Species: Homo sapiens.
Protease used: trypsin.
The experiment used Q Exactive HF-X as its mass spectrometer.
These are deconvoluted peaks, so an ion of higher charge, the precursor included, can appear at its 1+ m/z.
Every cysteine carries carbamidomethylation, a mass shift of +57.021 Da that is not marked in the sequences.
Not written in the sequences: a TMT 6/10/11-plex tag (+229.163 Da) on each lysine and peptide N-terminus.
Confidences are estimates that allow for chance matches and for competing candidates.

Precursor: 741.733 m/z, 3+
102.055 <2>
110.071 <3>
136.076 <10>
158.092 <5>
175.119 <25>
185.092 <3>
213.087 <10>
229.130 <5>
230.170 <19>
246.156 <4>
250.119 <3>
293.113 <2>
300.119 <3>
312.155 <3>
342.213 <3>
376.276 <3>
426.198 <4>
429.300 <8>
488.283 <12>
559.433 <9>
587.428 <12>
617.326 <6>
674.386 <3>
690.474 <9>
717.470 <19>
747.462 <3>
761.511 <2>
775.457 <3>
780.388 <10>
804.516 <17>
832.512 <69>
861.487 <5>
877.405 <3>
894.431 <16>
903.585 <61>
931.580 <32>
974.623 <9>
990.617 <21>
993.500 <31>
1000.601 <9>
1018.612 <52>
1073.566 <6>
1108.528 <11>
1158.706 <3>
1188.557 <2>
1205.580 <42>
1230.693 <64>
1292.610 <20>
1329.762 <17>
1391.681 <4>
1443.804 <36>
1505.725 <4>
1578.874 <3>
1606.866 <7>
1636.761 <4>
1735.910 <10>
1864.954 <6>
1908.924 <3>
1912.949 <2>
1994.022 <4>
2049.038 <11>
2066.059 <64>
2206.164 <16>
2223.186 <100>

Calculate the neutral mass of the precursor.
(m/z − 1.00728) × 3 = 2222.177 Da.

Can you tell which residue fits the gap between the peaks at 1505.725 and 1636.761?
Peak-to-peak difference 131.036; matches methionine (M), residue mass 131.040.

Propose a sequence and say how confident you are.
KMNVSPDVNYEELAR
Reliability: 99%

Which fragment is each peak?
102.06 → immonium E
136.08 → immonium Y
158.09 → y1-NH3
175.12 → y1
185.09 → internal SP
213.09 → internal PD
229.13 → y2-NH3
230.17 → cleaved tag
246.16 → y2
293.11 → internal YE
300.12 → internal SPD
312.16 → internal PDV
342.21 → y3-NH3
426.20 → internal PDVN
488.28 → y4
559.43 → a1
587.43 → b1
617.33 → y5
690.47 → a2
780.39 → y6
804.52 → a3
832.51 → b3
877.41 → y7-NH3
894.43 → y7
903.59 → a4
931.58 → b4
990.62 → a5
993.50 → y8
1000.60 → b5-H2O
1018.61 → b5
1108.53 → y9
1188.56 → y10-NH3
1205.58 → y10
1230.69 → b7
1292.61 → y11
1329.76 → b8
1391.68 → y12
1443.80 → b9
1505.73 → y13
1578.87 → a10
1606.87 → b10
1636.76 → y14
1735.91 → b11
1864.95 → b12
2223.19 → precursor

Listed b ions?
b1, b3, b4, b5, b7, b8, b9, b10, b11 and b12.

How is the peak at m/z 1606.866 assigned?
The annotation at m/z 1606.866 is b10, which stands for the first 10 residues (KMNVSPDVNY), charge 1+.

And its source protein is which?
26S proteasome regulatory subunit 6A (PSMC3, P17980), residues 372 to 386.

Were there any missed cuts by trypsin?
Cleavage did not occur after K1; the total is 1.